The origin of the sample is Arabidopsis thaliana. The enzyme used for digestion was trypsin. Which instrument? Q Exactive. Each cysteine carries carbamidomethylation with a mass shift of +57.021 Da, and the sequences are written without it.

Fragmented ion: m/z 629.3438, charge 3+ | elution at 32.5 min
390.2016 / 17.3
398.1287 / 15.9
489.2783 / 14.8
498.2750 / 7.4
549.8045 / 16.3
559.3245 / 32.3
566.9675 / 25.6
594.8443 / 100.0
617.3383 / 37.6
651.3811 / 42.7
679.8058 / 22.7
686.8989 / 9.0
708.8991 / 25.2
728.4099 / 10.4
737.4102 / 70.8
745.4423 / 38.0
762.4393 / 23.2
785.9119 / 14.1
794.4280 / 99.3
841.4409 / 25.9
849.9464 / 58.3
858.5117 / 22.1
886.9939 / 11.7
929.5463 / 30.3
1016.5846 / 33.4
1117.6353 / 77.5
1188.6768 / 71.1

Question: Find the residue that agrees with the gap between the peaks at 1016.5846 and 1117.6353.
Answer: The gap is 101.0507, which matches threonine (T), residue mass 101.0477.

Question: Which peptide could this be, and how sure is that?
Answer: GLQNGDIATSAIKQVASGR
Conf.: 99%

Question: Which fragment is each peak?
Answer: 489.2783 is y5 | 617.3383 is y6 | 745.4423 is y7 | 858.5117 is y8 | 929.5463 is y9 | 1016.5846 is y10 | 1117.6353 is y11 | 559.3245 is y11++ | 1188.6768 is y12 | 594.8443 is y12++ | 651.3811 is y13++ | 708.8991 is y14++ | 737.4102 is y15++ | 794.4280 is y16++ | 728.4099 is y7-NH3 | 785.9119 is y16-NH3++ | 849.9464 is y17-NH3++

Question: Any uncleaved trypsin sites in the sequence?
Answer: Cleavage was missed after K13, for a total of 1.